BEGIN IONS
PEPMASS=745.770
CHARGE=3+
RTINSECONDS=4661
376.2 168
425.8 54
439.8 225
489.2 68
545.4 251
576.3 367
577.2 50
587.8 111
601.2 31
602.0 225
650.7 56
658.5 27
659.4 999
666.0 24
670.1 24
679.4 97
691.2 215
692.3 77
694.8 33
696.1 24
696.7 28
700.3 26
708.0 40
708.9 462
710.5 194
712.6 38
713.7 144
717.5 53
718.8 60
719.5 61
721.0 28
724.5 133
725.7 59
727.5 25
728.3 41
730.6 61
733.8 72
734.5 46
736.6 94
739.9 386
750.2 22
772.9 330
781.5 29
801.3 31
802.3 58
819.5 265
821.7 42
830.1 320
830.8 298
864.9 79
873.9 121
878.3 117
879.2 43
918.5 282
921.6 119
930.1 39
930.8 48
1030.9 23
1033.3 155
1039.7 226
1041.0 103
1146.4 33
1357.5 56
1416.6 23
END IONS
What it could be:
- (+229.16)-K(+229.16)YQPNIDVQDSIK(+229.16), 0.99
Molecular formula: C92[13C]12H170N21[15N]3O29
Bond coverage: 10 of 12
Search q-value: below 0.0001
Source protein: CD109 antigen (Cd109, Q8R422)
Position in protein: 1063-1075
Organism: Mus musculus
Order taken from the database: K1-Y2, P4-N5
Fragment ions: 659.4 b7²⁺, 708.9 b8²⁺, 739.9 parent-H2O³⁺, 576.3 y3, 772.9 b9²⁺, 830.1 b10²⁺, 918.5 y6, 819.5 y5, 545.4 b5²⁺, 602.0 b6²⁺, 439.8 b3²⁺, 691.2 y4, 376.2 y1, 1033.3 y7, 873.9 b11²⁺, 921.6 b12-H2O²⁺, 878.3 b3, 679.4 y10²⁺, 692.3 y4 iso1, 489.2 y2, 802.3 y5-NH3, 1357.5 y10, 577.2 y3 iso1, 879.2 b3 iso1, 801.3 y5-H2O, 1416.6 b8, 750.2 b2

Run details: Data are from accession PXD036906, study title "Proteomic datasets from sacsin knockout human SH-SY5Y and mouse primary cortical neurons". Sample species: Mus musculus. Cleavage enzyme: trypsin. Fragment ions were generated by CID. The fragment scans are low resolution (about ±0.5 m/z).